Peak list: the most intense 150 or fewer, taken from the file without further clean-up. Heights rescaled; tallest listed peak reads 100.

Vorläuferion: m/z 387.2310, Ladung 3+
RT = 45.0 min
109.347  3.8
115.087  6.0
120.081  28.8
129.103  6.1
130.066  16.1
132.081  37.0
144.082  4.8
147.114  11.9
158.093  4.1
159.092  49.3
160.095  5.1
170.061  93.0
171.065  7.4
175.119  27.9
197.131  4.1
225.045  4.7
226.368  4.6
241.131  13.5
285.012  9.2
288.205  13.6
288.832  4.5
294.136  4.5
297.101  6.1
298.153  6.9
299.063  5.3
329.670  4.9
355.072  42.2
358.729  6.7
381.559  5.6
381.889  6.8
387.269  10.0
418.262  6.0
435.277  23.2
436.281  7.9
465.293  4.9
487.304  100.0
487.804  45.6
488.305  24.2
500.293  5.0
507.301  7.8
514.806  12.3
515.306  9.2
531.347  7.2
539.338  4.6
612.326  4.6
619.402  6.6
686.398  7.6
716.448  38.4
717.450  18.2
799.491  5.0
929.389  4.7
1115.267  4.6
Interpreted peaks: 175.119 y_1 +R, 288.205 y_2 +I, 435.277 y_3 +F, 619.402 y_5 +AL, 716.448 y_6 +P, 358.729 y_6 2+, 487.304 y_8 2+ +TR, 612.326 b_5, 158.093 y_1-NH3, 298.153 b_5-NH3 2+, 381.559 precursor-NH3 3+, 120.081 Imm-F, 159.092 Imm-W, 160.095 Imm-W iso1, 381.889 precursor-NH3 3+ iso1, 436.281 y_3 iso1, 487.804 y_8 2+ iso1, 488.305 y_8 2+ iso2, 717.450 y_6 iso1
Potential peptides:
1) WTRPALFIR (confident, 99%)
Elemental formula: C56H86N16O11
Calculated monoisotopic mass: 1158.6662 Da
Precursor mass error: +4.3 ppm
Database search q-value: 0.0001
Observed mass: 1158.671 Da

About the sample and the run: Sample organism: Saccharomyces cerevisiae. Recorded for this sample: material: mitochondria; genotype: wild type; method: Orbitrap Exploris 480, DDA positive mode. Digest: trypsin. How were the ions fragmented? By HCD.